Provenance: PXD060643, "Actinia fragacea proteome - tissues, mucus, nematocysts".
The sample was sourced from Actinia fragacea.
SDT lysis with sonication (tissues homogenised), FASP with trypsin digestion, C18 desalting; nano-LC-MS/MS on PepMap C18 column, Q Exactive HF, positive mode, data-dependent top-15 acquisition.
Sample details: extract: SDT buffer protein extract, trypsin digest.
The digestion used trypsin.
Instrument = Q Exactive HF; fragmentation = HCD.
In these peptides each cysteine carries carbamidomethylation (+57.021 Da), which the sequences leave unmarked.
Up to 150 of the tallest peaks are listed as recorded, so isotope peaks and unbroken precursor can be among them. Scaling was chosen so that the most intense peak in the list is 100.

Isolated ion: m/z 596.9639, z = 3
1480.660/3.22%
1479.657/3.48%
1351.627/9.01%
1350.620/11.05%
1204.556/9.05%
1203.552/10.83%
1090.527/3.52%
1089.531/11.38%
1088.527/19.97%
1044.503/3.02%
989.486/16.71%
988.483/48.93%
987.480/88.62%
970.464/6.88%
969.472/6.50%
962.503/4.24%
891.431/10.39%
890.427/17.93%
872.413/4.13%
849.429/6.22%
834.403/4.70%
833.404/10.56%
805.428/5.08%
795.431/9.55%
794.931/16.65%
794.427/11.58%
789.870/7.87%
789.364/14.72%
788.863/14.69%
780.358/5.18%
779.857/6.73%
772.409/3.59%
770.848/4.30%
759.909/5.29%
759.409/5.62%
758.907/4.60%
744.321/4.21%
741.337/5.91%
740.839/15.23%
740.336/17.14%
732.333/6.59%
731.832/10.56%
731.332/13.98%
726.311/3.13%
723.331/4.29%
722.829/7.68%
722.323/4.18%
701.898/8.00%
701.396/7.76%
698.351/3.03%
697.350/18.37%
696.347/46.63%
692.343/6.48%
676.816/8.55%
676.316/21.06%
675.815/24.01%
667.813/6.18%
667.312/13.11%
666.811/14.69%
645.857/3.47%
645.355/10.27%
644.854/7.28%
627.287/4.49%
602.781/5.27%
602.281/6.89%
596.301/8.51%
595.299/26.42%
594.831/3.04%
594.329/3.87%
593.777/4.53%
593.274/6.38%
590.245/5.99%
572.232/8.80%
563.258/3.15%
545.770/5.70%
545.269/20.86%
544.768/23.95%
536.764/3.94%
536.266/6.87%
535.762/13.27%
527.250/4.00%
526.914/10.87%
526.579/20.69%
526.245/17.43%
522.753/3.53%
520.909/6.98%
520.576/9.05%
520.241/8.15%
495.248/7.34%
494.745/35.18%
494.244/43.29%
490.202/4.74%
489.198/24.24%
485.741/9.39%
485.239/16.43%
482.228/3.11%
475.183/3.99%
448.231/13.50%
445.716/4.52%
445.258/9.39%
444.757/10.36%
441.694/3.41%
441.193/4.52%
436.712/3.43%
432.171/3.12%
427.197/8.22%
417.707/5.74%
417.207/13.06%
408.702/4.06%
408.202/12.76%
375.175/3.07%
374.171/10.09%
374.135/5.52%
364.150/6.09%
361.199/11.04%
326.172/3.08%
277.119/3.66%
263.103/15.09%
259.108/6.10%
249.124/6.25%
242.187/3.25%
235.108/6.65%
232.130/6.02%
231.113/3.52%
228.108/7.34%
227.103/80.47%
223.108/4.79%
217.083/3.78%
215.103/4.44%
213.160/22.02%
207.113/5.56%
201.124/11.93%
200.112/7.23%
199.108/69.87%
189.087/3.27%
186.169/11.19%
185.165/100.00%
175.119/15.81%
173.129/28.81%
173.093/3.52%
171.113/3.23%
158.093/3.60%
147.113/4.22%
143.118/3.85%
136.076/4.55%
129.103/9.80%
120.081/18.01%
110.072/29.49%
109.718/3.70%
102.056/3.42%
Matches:
* VIPEFDTPGHTFSWR (0.99)
Modifications: none; Elemental formula: C84H117N21O23; Monoisotopic mass: 1787.8631 Da; Precursor error: +3.8 ppm; Explained intensity: 80%; Cleavages seen: 13 of 14; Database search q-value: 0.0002; Source protein: Beta-hexosaminidase (LOC116287940, A0A6P8HD84)
Peak labels: 185.165 = a2; 987.480 = y8; 227.103 = int(PE); 199.108 = int(TP); 988.483 = y8 iso1; 696.347 = y5; 494.244 = y8++; 494.745 = y8++ iso1; 110.072 = immonium H; 595.299 = y4; 489.198 = int(PEFD); 675.815 = y11++; 544.768 = y9++; 213.160 = b2; 676.316 = y11++ iso1; 545.269 = y9++ iso1; 526.579 = y13+++ iso1; 1088.527 = y9; 697.350 = y5 iso1; 120.081 = immonium F; 890.427 = y7; 526.245 = y13+++; 740.336 = y12++; 989.486 = y8 iso2; 485.239 = y8-H2O++; 175.119 = y1; 740.839 = y12++ iso1; 263.103 = int(FD); 789.364 = y13++ iso1; 666.811 = y11-H2O++; 788.863 = y13++; 731.332 = y12-H2O++; 448.231 = y3; 535.762 = y9-H2O++; 667.312 = y11-H2O++ iso1; 417.207 = y6++; 408.202 = y6-H2O++; 1089.531 = y9 iso1; 186.169 = a2 iso1; 1350.620 = y11; 361.199 = y2; 526.914 = y13+++ iso2; 1203.552 = y10; 731.832 = y12-H2O++ iso1; 833.404 = y6; 891.431 = y7 iso1; 374.171 = int(PEF); 485.741 = y8-H2O++ iso1; 1204.556 = y10 iso1; 1351.627 = y11 iso1; 676.816 = y11++ iso2; 596.301 = y4 iso1; 789.870 = y13++ iso2; 228.108 = int(PE) iso1; 495.248 = y8++ iso2; 200.112 = int(TP) iso1; 602.281 = y10++; 536.266 = y9-H2O++ iso1; 779.857 = y13-H2O++; 235.108 = int(FS); 732.333 = y12-H2O++ iso2; 969.472 = y8-H2O; 593.274 = y10-H2O++; 249.124 = int(TF); 667.813 = y11-H2O++ iso2; 259.108 = int(EF-H2O); 364.150 = int(FDT); 590.245 = int(PEFDT); 741.337 = y12++ iso2; 417.707 = y6++ iso1; 545.770 = y9++ iso2; 207.113 = int(FS-CO); 602.781 = y10++ iso1; 780.358 = y13-H2O++ iso1; 490.202 = int(PEFD) iso1; 834.403 = y6 iso1; 593.777 = y10-H2O++ iso1; 445.716 = y7++; 627.287 = int(PGHTFS); 872.413 = y7-H2O; 408.702 = y6-H2O++ iso1; 527.250 = y13+++ iso3; 536.764 = y9-H2O++ iso2; 217.083 = int(DT); 277.119 = int(EF); 158.093 = y1-NH3; 231.113 = int(TF-H2O); 1090.527 = y9 iso2; 1479.657 = y12; 436.712 = y7-H2O++; 102.056 = immonium E; 189.087 = int(DT-CO); 171.113 = int(TP-CO); 1480.660 = y12 iso1; 375.175 = int(PEF) iso1; 698.351 = y5 iso2